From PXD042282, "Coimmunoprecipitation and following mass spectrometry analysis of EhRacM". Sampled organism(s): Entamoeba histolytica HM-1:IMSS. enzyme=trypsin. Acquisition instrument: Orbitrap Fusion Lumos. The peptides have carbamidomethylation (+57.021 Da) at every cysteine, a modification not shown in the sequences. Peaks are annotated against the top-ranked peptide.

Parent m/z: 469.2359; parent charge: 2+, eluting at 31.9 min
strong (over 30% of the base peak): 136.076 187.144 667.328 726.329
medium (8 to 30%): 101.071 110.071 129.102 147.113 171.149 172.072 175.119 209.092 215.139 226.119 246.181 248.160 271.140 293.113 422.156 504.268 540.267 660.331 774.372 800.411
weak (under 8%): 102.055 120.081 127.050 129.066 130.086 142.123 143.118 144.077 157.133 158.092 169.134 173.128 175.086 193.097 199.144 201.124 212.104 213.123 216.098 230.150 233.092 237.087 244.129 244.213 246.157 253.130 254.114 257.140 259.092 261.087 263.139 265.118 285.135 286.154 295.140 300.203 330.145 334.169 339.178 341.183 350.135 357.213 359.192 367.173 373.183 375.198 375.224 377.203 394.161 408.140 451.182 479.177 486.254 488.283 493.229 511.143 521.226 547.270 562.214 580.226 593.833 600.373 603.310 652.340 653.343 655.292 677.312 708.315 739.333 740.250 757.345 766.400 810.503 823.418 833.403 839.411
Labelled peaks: Imm-Y (136.076) | y5 (667.328) | y1-H2O (129.102) | b2 (172.072) | y1 (147.113) | YEE internal (422.156) | y2 (246.181) | y4 (504.268) | b3 (271.140) | y1-NH3 (130.086) | a2 (144.077) | y3-H2O (357.213) | y7 (823.418) | y3 (375.224) | y5(2+) (334.169) | y6 (766.400) | Imm-E (102.055) | b3-NH3 (254.114) | VYEE internal (521.226) | y4-H2O (486.254) | b3-H2O (253.130)
Sequences that fit:
1. NGVYEEVK: 99%
Modifications: none
Molecular formula: C41H64N10O15
Theoretical neutral mass: 936.4553 Da
Precursor mass error: +2.1 ppm
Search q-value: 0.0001
Measured neutral mass: 936.457 Da
Order not shown by the fragments: none